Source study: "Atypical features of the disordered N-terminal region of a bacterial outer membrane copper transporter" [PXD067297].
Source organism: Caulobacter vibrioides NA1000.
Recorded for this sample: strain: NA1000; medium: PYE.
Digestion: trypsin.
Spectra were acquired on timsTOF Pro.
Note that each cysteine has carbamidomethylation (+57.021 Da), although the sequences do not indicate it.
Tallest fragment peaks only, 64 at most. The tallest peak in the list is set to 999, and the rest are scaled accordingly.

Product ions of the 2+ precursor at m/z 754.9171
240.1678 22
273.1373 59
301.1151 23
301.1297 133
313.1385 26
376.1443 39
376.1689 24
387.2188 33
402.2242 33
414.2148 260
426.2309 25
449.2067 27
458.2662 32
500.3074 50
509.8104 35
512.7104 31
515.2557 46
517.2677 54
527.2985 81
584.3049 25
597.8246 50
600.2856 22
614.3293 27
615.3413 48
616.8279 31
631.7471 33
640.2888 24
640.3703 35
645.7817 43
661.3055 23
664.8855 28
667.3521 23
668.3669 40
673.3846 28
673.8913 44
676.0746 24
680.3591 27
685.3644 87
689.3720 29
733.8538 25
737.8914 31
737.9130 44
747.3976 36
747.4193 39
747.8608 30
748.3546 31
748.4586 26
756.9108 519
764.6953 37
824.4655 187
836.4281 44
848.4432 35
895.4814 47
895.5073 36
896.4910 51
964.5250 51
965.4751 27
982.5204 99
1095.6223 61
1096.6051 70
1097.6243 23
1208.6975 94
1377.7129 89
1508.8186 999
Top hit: YHLISAPVIEPGGR (confidence 99%)
PTMs: none; Calculated monoisotopic mass: 1507.8147 Da; Matched intensity: 52%; Bond coverage: 7 of 13; Taxon: Caulobacter vibrioides; Neutral mass: 1507.820 Da
Peaks accounted for: 273.1373 = a2 | 301.1297 = b2 | 414.2148 = b3 | 515.2557 = y5 | 527.2985 = b4 | 614.3293 = b5 | 667.3521 = b6-H2O | 673.3846 = y13++ | 673.8913 = y13++ iso1 | 685.3644 = b6 | 824.4655 = y8 | 895.5073 = y9 | 964.5250 = y10-H2O | 982.5204 = y10 | 1095.6223 = y11 | 1208.6975 = y12 | 1508.8186 = precursor